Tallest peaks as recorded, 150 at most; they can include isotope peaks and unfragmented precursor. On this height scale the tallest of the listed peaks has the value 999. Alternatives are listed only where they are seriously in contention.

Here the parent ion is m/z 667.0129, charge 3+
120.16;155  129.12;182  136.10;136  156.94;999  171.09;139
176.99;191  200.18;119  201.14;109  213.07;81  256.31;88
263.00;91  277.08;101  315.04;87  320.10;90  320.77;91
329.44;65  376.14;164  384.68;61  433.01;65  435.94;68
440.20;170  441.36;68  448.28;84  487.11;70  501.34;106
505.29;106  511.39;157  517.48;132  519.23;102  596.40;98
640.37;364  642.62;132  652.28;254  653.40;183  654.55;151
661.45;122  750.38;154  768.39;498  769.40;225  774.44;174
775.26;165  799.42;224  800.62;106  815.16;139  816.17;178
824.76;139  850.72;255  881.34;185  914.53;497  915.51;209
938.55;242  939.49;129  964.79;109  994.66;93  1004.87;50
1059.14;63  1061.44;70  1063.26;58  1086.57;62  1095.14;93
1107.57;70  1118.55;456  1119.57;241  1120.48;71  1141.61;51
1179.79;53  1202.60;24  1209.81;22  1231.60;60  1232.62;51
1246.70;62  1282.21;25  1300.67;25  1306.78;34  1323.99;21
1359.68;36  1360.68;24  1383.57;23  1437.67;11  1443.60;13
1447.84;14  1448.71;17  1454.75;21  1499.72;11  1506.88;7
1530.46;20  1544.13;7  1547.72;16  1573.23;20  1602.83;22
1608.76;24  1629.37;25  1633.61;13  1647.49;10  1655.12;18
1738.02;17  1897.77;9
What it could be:
1) GRLLAEQLGFDFFEASAK [0.99]
Matched intensity: 46% | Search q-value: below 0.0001 | Species: Mus musculus | Precursor neutral mass: 1998.017 Da | Residues whose order the peaks leave open: G1-L4, A15-K18
Marked peaks:
m/z 120.16: imm F
m/z 129.12: y1-H2O+
m/z 200.18: y2-H2O+
m/z 256.31: b5++
m/z 320.77: b6++
m/z 376.14: y4+
m/z 384.68: b7++
m/z 440.20: b4+
m/z 505.29: y5+
m/z 511.39: b5+
m/z 640.37: b6+
m/z 652.28: y6+
m/z 750.38: b7-H2O+
m/z 768.39: b7+
m/z 769.40: b7+ iso1
m/z 799.42: y7+
m/z 800.62: y7+ iso1
m/z 914.53: y8+
m/z 915.51: y8+ iso1
m/z 938.55: b9+
m/z 939.49: b9+ iso1
m/z 1061.44: y9+
m/z 1118.55: y10+
m/z 1119.57: y10+ iso1
m/z 1231.60: y11+
m/z 1232.62: y11+ iso1
m/z 1359.68: y12+
m/z 1360.68: y12+ iso1

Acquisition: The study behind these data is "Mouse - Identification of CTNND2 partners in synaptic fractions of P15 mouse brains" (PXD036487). The sample analysed here came from Mus musculus. The sample: strain: Swiss; material: brain synaptic membrane fraction; time: postnatal day 15. Peptides were generated by digestion with trypsin. Fragmentation by HCD; spectra measured on Orbitrap Fusion. Fragment masses are of low resolution, good to about 0.5 m/z.